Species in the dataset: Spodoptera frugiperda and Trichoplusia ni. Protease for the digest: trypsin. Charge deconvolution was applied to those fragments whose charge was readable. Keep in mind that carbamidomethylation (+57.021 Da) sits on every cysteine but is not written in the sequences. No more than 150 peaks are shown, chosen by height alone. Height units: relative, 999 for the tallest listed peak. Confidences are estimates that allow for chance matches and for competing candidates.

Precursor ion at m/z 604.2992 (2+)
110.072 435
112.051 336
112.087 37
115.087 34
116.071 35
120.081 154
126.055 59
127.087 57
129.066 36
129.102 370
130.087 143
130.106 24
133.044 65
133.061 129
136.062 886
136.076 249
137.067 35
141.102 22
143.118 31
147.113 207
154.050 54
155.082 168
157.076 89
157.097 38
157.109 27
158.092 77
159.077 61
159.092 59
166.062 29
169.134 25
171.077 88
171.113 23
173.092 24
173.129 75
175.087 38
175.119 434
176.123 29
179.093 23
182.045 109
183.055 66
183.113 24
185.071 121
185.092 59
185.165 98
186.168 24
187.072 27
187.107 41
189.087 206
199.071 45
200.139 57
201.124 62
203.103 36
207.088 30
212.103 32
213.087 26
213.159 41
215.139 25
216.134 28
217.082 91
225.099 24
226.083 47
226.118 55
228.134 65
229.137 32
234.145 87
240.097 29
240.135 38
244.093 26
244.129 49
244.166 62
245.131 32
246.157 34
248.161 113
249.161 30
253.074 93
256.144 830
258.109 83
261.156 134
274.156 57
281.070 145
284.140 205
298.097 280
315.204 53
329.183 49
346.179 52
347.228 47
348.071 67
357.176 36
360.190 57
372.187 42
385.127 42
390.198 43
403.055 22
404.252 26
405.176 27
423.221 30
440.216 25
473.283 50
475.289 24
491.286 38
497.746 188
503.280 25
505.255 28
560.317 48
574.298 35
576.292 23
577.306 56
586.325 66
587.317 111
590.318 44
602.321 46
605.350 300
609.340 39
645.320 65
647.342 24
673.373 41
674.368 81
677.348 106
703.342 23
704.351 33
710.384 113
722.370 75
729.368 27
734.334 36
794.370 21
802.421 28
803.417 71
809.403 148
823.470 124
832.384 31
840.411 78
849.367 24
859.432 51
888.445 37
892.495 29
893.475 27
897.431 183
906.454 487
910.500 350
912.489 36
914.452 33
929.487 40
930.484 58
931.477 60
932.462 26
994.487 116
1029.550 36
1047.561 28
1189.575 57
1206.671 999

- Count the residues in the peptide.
  Number of residues: 10.

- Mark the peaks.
  imm(H) 110.072 | imm(R-NH3) 112.087 | a(1) 133.044 | imm(Y) 136.076 | y(1)-H2O 157.109 | y(1)-NH3 158.092 | y(1) 175.119 | y(1) M+1 176.123 | b(2) 298.097 | b(3) 385.127 | y(5) 609.340 | y(6) 710.384 | y(7) 823.470 | y(8)-H2O 892.495 | y(8)-NH3 893.475 | y(8) 910.500 | y(9)-H2O 1029.550 | y(9) 1047.561

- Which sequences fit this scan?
  CHSLTASYIR
Match probability: 98%
Also possible: none